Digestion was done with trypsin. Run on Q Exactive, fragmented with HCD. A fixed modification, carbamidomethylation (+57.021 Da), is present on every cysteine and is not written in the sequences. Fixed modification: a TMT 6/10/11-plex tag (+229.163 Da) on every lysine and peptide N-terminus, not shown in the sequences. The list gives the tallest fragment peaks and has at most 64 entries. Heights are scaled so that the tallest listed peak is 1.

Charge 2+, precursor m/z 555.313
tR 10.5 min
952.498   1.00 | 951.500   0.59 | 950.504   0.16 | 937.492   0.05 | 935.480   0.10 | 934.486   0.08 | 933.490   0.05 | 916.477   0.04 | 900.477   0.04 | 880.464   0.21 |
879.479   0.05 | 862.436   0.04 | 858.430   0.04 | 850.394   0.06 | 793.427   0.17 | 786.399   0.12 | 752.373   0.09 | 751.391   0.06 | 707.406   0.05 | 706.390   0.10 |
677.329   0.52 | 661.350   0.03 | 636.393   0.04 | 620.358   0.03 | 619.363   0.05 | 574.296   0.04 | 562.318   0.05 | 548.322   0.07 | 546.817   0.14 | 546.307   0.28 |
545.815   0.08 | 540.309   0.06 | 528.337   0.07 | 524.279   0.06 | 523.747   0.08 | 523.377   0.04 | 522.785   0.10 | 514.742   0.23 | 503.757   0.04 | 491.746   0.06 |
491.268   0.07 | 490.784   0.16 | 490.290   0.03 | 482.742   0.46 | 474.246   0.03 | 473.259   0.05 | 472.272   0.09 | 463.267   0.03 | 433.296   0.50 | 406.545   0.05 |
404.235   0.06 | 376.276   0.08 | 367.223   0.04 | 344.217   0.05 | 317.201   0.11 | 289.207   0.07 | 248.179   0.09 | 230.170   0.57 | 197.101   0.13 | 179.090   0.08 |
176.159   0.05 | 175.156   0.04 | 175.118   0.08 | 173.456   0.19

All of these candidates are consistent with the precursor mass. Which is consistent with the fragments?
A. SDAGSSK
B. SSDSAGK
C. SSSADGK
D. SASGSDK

Final answer: C, SSSADGK. Matches (b and y ions) = 3 for A, 7 for B, 10 for C and 3 for D.

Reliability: 0.99
Marked peaks: cleaved tag (230.170), b5 (677.329), y2 (433.296), prec-H2O++ (546.307), y6 (793.427), b1 (317.201), y5 (706.390), y1 (376.276), y3 (548.322), b3 (491.268), a1 (289.207), b2 (404.235), y4 (619.363), b3-H2O (473.259), a3 (463.267)